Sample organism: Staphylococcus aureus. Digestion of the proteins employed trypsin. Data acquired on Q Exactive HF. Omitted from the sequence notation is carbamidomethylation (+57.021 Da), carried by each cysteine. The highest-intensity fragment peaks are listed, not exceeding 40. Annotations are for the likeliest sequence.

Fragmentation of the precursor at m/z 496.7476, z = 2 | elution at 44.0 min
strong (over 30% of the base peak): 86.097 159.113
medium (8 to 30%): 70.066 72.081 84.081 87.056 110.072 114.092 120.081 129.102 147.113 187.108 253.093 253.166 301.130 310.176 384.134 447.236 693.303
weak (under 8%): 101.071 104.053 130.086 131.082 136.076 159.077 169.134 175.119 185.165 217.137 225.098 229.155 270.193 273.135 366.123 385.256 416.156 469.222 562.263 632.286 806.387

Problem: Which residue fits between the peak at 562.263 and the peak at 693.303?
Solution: The gap is 131.040, which matches methionine (M), residue mass 131.040.

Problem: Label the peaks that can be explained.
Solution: [(72.081, "imm(V)"), (84.081, "imm(K-NH3)"), (86.097, "imm(L/I)"), (104.053, "imm(M)"), (110.072, "imm(H)"), (129.102, "y(1)-H2O"), (130.086, "y(1)-NH3"), (136.076, "imm(Y)"), (147.113, "y(1)"), (159.113, "a(2)"), (187.108, "b(2)"), (225.098, "int. DH-CO"), (253.093, "int. DH"), (273.135, "int. HY-CO"), (301.130, "int. HY"), (310.176, "y(2)"), (384.134, "int. MDH"), (416.156, "int. DHY"), (447.236, "y(3)"), (562.263, "y(4)"), (693.303, "y(5)"), (806.387, "y(6)")]

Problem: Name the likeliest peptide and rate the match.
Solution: {"SVIMDHYK": "almost certain"}